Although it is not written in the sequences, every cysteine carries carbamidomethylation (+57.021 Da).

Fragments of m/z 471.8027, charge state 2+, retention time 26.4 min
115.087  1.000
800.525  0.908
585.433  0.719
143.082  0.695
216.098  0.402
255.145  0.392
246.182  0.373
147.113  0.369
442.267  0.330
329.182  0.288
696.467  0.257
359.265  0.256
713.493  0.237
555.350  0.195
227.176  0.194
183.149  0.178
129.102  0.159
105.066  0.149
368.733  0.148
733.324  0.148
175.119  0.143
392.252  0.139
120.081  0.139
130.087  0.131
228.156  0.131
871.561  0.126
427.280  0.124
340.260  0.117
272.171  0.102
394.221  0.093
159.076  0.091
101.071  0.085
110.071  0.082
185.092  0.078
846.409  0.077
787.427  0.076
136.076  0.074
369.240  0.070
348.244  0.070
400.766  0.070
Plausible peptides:
- AASQILIVK [0.99]
Mods: none
Precursor error: -0.1 ppm
Share of listed intensity explained: 75%
Bonds covered: 7 of 8
From protein: Multidrug resistance-associated protein 4 (ABCC4, F6S0U9)
Species: Equus caballus
Precursor neutral mass: 941.591 Da
Annotated peaks:
115.087  1.000 (a2)
800.525  0.908 (y7)
585.433  0.719 (y5)
143.082  0.695 (b2)
216.098  0.402 (SQ internal)
255.145  0.392 (?)
246.182  0.373 (y2)
147.113  0.369 (y1)
442.267  0.330 (SQIL internal)
329.182  0.288 (SQI internal)
696.467  0.257 (y6-NH3)
359.265  0.256 (y3)
713.493  0.237 (y6)
555.350  0.195 (?)
227.176  0.194 (IL internal)
183.149  0.178 (?)
129.102  0.159 (y1-H2O)
105.066  0.149 (?)
368.733  0.148 (?)
733.324  0.148 (?)
175.119  0.143 (?)
392.252  0.139 (y7-NH3^2)
120.081  0.139 (?)
130.087  0.131 (y1-NH3)
228.156  0.131 (?)
871.561  0.126 (y8)
427.280  0.124 (y8-H2O^2)
340.260  0.117 (ILI internal)
272.171  0.102 (?)
394.221  0.093 (?)
159.076  0.091 (AS internal)
101.071  0.085 (imm Q)
110.071  0.082 (?)
185.092  0.078 (?)
846.409  0.077 (?)
787.427  0.076 (?)
136.076  0.074 (?)
369.240  0.070 (?)
348.244  0.070 (?)
400.766  0.070 (y7^2)

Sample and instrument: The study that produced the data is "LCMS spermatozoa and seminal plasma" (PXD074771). Sample: Equus caballus. The sample: material: seminal plasma. Digestion of the proteins employed trypsin. Fragmentation by HCD; spectra measured on Q Exactive HF.